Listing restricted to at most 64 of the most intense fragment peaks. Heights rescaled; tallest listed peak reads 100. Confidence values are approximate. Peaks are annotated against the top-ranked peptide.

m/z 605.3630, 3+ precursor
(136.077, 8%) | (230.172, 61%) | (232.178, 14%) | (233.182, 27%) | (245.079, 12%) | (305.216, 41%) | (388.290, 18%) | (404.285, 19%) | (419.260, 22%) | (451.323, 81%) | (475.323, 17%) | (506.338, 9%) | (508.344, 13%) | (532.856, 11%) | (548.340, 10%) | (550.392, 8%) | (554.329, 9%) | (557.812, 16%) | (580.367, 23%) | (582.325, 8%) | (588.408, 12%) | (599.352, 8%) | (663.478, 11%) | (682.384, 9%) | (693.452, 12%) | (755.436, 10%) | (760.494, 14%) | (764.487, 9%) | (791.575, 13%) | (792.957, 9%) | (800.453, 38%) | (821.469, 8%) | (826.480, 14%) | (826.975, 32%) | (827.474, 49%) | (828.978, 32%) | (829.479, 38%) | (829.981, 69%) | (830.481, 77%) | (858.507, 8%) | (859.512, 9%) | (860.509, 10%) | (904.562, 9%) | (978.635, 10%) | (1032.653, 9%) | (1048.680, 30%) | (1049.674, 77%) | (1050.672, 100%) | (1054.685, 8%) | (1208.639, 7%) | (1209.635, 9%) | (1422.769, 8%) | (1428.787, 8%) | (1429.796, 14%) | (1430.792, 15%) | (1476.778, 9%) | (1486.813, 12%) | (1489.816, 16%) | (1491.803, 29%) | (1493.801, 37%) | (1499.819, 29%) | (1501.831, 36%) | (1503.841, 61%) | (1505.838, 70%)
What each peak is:
451.323	y1 +K(tmtpro)
580.367	y2 +E
800.453	y4 +GY
419.260	b1 +(tmtpro)-N
582.325	b2 +Y
682.384	b6²⁺
554.329	a2
136.077	immonium Y
305.216	intact tag
Best match: (tmtpro)-NYK(tmtpro)GYEK(tmtpro) (90%)
Monoisotopic mass: 1813.0556 Da
Share of listed intensity explained: 16%
Bond coverage: 5 of 6
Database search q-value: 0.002
Neutral mass: 1813.067 Da
Stretches of unproven order: G4-Y5

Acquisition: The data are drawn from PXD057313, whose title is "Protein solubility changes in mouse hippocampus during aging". Material from Mus musculus was analysed. Recorded for this sample: run type: fraction series; material: hippocampus; fraction: 12. Proteolysis was carried out with trypsin. For these measurements the instrument was Orbitrap Exploris 480 and fragmentation was done by HCD.